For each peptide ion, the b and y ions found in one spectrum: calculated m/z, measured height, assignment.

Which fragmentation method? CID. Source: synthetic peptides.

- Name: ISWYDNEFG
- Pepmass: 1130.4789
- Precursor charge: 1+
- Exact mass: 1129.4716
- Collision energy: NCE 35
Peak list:
550.266;60(b4)  581.220;30(y5)  665.293;134(b5)  744.284;403(y6)
779.336;164(b6)  908.378;940(b7)  930.363;612(y7)  1017.395;60(y8)
1055.447;1000(b8)
$$$$

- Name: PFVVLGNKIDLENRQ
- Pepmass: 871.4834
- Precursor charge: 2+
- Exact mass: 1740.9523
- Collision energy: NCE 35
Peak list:
245.128;20(b2)  303.178;20(y2)  344.197;310(b3)  417.220;290(y3)
443.265;300(b4)  444.233;50(y7 2+)  484.800;20(b9 2+)  508.280;20(y8 2+)
542.313;10(b10 2+)  546.263;100(y4)  556.349;190(b5)  593.812;30(y10 2+)
598.856;20(b11 2+)  613.371;80(b6)  650.354;140(y11 2+)  659.347;1000(y5)
663.377;10(b12 2+)  699.889;160(y12 2+)  720.398;30(b13 2+)  727.414;80(b7)
749.423;340(y13 2+)  774.374;550(y6)  798.449;560(b14 2+)  822.957;170(y14 2+)
855.509;190(b8)
$$$$

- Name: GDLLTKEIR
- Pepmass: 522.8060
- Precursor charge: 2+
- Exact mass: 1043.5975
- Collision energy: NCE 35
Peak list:
175.119;90(y1)  286.140;210(b3)  288.203;620(y2)  314.687;20(b6 2+)
323.698;60(y5 2+)  380.240;160(y6 2+)  399.224;60(b4)  417.246;180(y3)
435.750;10(b8 2+)  436.782;1000(y7 2+)  494.295;100(y8 2+)  500.271;120(b5)
545.341;240(y4)  628.366;60(b6)  646.388;650(y5)  757.409;350(b7)
759.472;180(y6)  870.493;60(b8)  872.556;20(y7)
$$$$

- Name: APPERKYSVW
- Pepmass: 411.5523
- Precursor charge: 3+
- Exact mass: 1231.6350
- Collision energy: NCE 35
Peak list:
169.097;60(b2)  205.097;30(y1)  514.780;60(b9 2+)  532.780;1000(y8 2+)
581.306;60(y9 2+)
$$$$

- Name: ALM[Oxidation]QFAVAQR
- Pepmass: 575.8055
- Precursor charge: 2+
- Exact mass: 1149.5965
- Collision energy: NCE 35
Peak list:
175.119;40(y1)  185.128;10(b2)  303.178;130(y2)  332.164;70(b3)
374.215;690(y3)  460.222;80(b4)  473.283;380(y4)  483.745;1000(y8 2+)
540.287;70(y9 2+)  544.320;570(y5)  607.291;270(b5)  678.328;270(b6)
691.389;280(y6)  777.396;480(b7)  819.447;410(y7)  848.433;160(b8)
966.483;100(y8)  976.492;110(b9)
$$$$

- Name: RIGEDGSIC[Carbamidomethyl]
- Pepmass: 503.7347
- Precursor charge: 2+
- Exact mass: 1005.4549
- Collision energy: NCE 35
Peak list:
179.048;440(y1)  292.133;170(y2)  379.165;20(y3)  414.714;40(b8 2+)
436.186;30(y4)  456.257;80(b4)  551.213;30(y5)  571.283;30(b5)
628.305;30(b6)  715.337;150(b7)  737.277;20(y7)  828.421;1000(b8)
$$$$